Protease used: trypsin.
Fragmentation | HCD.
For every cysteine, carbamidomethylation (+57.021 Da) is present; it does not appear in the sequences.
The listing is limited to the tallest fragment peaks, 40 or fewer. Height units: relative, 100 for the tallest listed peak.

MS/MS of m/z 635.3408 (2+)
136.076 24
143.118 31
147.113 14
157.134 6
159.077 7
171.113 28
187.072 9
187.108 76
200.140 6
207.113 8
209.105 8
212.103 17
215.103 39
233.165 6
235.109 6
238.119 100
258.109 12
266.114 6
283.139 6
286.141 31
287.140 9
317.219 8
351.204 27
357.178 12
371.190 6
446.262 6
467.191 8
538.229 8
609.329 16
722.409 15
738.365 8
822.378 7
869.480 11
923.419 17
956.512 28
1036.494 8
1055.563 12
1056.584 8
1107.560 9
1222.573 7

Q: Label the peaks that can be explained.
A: 147.11 (y1 +K) | 317.22 (y3 +GI) | 446.26 (y4 +E) | 609.33 (y5 +Y) | 722.41 (y6 +I) | 869.48 (y7 +F) | 956.51 (y8 +S) | 215.10 (b2 +DV) | 187.11 (a2) | 136.08 (immonium Y)

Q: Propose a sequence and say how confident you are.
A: DVVSFIYEGIK
Chance of being right: 0.99

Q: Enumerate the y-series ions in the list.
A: y1, y3, y4, y5, y6, y7 and y8.

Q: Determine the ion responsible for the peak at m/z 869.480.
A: m/z 869.480, ion y7, the last 7 residues (FIYEGIK), charge 1+.

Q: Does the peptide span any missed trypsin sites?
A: No missed cleavages.

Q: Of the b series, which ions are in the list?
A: b2.